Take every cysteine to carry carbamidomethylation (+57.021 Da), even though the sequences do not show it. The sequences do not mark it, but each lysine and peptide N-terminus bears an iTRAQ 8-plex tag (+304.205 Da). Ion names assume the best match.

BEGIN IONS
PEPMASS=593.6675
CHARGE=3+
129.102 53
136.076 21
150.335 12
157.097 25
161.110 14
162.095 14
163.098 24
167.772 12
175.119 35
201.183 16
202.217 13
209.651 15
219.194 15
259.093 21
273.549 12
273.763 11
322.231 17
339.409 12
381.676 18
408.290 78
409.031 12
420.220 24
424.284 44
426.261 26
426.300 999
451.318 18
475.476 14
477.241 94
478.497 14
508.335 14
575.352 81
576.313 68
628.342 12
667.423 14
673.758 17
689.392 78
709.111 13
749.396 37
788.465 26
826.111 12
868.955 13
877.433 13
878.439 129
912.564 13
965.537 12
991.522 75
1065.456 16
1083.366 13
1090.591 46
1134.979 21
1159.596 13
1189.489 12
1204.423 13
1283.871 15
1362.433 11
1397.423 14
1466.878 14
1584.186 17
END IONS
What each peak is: 175.119 y1, 420.220 y4, 477.241 y5, 576.313 y6, 689.392 y7, 749.396 b4, 788.465 y8, 878.439 b5, 991.522 b6, 1090.591 b7
Putative peptide: SEIDEIVLVGGSTR
Chance of being right: 0.99
Close rivals: nothing close
Matched intensity: 24% | Order not fixed by the main ion series: S1-D4, G11-T13

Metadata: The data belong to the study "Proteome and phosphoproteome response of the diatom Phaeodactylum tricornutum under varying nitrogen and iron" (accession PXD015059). Biological source: Phaeodactylum tricornutum. Sample conditions: material: cells; fraction: fraction 4. Instrument for these spectra: LTQ Orbitrap Velos.